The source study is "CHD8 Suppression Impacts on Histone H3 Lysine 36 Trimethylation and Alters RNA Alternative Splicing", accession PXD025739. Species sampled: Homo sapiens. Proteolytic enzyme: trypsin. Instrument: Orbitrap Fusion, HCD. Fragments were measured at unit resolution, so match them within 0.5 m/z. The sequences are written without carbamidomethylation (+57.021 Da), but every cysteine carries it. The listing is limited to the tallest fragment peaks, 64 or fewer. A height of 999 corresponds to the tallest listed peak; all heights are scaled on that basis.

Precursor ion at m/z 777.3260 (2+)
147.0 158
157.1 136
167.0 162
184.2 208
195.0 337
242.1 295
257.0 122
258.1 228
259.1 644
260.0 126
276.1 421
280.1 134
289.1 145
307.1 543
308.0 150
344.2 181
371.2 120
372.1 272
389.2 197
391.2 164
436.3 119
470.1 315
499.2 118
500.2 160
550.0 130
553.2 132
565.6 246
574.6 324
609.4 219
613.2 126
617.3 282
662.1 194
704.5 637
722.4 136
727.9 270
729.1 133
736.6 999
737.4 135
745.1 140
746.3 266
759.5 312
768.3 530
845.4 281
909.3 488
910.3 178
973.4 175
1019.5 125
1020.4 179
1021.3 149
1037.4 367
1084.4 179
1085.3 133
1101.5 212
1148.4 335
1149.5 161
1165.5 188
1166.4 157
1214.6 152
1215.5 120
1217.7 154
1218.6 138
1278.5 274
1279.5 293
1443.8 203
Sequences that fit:
1. QM(+15.99)IQQYEM(+15.99)YCK - 99%
Elemental formula: C65H100N16O22S3 | Calculated mass: 1552.6360 Da | Share of listed intensity explained: 46% | Cleavages seen: 9 of 10 | Species: Homo sapiens | Precursor neutral mass: 1552.637 Da
What each peak is:
y_1: 147.0
y_2: 307.1
y_3: 470.1
y_4: 617.3
y_5: 746.3
y_6: 909.3
y_7: 1037.4
y_8: 1165.5
y_9: 1278.5
b_2: 276.1
b_3: 389.2
b_8: 1084.4
y_2-18: 289.1
y_7-17: 1020.4
y_8-17: 1148.4
b_2-18: 258.1
b_2-17: 259.1
b_3-18: 371.2
b_3-17: 372.1
b_4-18: 499.2
b_4-17: 500.2
precursor-18^2+: 768.3
y_6 13C: 910.3
b_8 13C: 1085.3
y_8-17 13C: 1149.5
y_8 13C: 1166.4